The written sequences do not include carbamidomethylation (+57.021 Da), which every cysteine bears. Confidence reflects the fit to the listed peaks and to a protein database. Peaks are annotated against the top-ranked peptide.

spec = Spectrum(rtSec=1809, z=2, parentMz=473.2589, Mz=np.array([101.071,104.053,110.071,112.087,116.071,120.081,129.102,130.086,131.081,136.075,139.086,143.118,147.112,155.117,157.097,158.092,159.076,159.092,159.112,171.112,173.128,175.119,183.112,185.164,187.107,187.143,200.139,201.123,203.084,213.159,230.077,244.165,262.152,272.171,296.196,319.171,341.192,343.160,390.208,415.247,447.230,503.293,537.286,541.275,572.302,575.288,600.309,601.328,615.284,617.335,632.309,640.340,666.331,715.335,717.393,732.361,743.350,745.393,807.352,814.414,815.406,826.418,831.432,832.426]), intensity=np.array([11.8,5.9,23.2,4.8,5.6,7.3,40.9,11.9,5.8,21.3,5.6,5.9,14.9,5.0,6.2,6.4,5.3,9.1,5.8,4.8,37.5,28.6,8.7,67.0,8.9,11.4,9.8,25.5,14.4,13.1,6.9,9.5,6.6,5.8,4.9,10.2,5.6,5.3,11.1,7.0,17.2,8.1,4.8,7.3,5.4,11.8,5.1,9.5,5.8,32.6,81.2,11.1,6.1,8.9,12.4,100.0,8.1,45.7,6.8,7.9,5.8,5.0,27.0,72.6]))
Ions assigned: [(175.119, "y1 +R"), (319.171, "y3 +SG"), (447.230, "y4 +Q"), (575.288, "y5 +Q"), (632.309, "y6 +G"), (745.393, "y7 +L"), (832.426, "y8 +S"), (201.123, "b2 +IS"), (158.092, "y1-NH3"), (615.284, "y6-NH3"), (814.414, "y8-H2O"), (815.406, "y8-NH3"), (183.112, "b2-H2O"), (296.196, "b3-H2O"), (173.128, "a2"), (101.071, "Q immonium"), (112.087, "R-NH3 immonium")]
Candidate peptides:
1. ISLGQQSGR	very strong
Mods: none
Molecular formula: C38H68N14O14
Calculated mass: 944.5039 Da
Error: -0.7 ppm
Matched intensity: 38%
Bonds covered: 7 of 8
Observed mass: 944.503 Da
Residues whose order the peaks leave open: S7-G8

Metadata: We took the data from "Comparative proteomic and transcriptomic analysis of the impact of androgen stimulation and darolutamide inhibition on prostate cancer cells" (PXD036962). Species sampled: Homo sapiens. Digestion of the proteins employed trypsin. The spectra come from Q Exactive Plus, and fragmentation was by HCD.